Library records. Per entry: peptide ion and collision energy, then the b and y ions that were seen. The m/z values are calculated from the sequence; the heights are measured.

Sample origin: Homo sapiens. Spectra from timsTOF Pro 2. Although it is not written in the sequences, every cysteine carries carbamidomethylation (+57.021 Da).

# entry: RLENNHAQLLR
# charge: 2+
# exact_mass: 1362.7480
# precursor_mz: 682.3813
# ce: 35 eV
MZ;RA;label
399.235;0.171;b3
513.278;0.514;b4
627.321;0.872;b5
737.442;0.300;y6
764.380;0.300;b6
835.417;0.786;b7
963.476;0.143;b8
1076.560;0.471;b9
1094.570;1.000;y9
1189.644;0.400;b10
1207.654;0.400;y10

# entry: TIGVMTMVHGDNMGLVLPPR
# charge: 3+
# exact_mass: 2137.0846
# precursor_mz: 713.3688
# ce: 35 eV
MZ;RA;label
215.139;0.247;b2
272.160;1.000;b3
272.172;0.226;y2
369.224;0.796;y3
371.229;0.118;b4
482.309;0.731;y4
581.377;0.108;y5
628.792;0.269;b12^2+
653.340;0.677;y12^2+
694.461;0.269;y6
702.874;0.452;y13^2+
722.823;0.226;b14^2+
751.482;0.774;y7
818.919;0.333;y15^2+
884.439;0.807;y16^2+
885.441;1.000;b17^2+
933.967;0.452;b18^2+
933.973;0.452;y17^2+
962.484;0.699;y18^2+
996.566;0.129;y9
1111.593;0.333;y10
1168.614;0.312;y11
1305.673;0.108;y12
1404.742;0.290;y13
1444.638;0.290;b14
1557.722;0.108;b15

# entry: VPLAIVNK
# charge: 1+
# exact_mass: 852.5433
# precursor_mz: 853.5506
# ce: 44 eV
MZ;RA;label
381.250;0.426;b4
473.308;1.000;y4
544.345;0.241;y5
593.402;0.222;b6
657.429;0.685;y6
754.482;0.278;y7

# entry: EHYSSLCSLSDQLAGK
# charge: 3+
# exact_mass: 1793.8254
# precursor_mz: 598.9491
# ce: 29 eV
MZ;RA;label
267.109;0.694;b2
359.164;0.518;b6^2+
388.255;0.424;y4
430.172;0.247;b3
439.179;0.341;b7^2+
517.204;0.247;b4
539.763;0.129;y10^2+
582.753;0.635;b10^2+
604.236;0.471;b5
631.341;0.341;y6
717.320;0.682;b6
718.373;1.000;y7
831.457;0.482;y8
877.351;0.129;b7
918.489;0.577;y9
964.383;0.118;b8
1078.520;0.376;y10

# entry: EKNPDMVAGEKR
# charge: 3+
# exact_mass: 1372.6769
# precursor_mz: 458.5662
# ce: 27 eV
MZ;RA;label
303.214;0.667;y2
453.229;0.093;y8^2+
489.278;0.225;y4
501.755;0.326;y9^2+
558.777;0.481;y10^2+
560.315;1.000;y5
584.267;0.240;b5
659.383;0.333;y6
790.424;0.093;y7

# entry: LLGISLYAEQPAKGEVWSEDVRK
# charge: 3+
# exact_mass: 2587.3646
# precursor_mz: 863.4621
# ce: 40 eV
MZ;RA;label
284.197;0.753;b3
397.281;0.553;b4
402.282;0.271;y3
460.235;0.118;y7^2+
484.313;0.706;b5
597.397;0.412;b6
646.352;0.929;y5
666.849;0.824;y11^2+
733.384;0.670;y6
750.894;0.129;y13^2+
814.923;0.600;y14^2+
879.444;0.647;y15^2+
914.963;1.000;y16^2+
919.463;0.729;y7
996.495;0.788;y17^2+
1018.532;0.647;y8
1053.037;0.647;y18^2+
1088.599;0.271;b10
1096.553;0.977;y19^2+
1181.605;0.565;y21^2+
1204.596;0.129;y10
1221.637;0.141;b22^2+
1238.148;0.341;y22^2+
1332.691;0.235;y11
1500.781;0.388;y13

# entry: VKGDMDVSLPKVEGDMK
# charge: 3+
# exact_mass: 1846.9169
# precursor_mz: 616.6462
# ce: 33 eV
MZ;RA;label
278.153;0.870;y2
416.697;1.000;b8^2+
450.202;0.415;y4
452.234;0.610;y8^2+
531.260;0.521;b5
579.244;0.463;y5
585.813;0.382;b11^2+
646.286;0.423;b6
678.313;0.496;y6
724.860;0.260;y13^2+
806.408;0.219;y7
832.387;0.187;b8
874.932;0.366;y16^2+
903.460;0.447;y8
1016.544;0.406;y9
1103.577;0.219;y10
1202.645;0.228;y11

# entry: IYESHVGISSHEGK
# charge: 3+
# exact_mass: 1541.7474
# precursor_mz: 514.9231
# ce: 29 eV
MZ;RA;label
204.134;0.164;y2
277.155;0.392;b2
333.177;0.582;y3
406.197;0.180;b3
470.236;0.444;y4
493.229;0.381;b4
525.770;0.402;y10^2+
557.268;0.164;y5
569.286;0.323;y11^2+
630.288;0.296;b5
633.807;0.212;y12^2+
644.300;0.116;y6
715.339;0.333;y13^2+
757.384;0.138;y7
786.378;0.233;b7
814.405;1.000;y8
899.462;0.132;b8
913.474;0.423;y9
1050.533;0.201;y10
1137.565;0.111;y11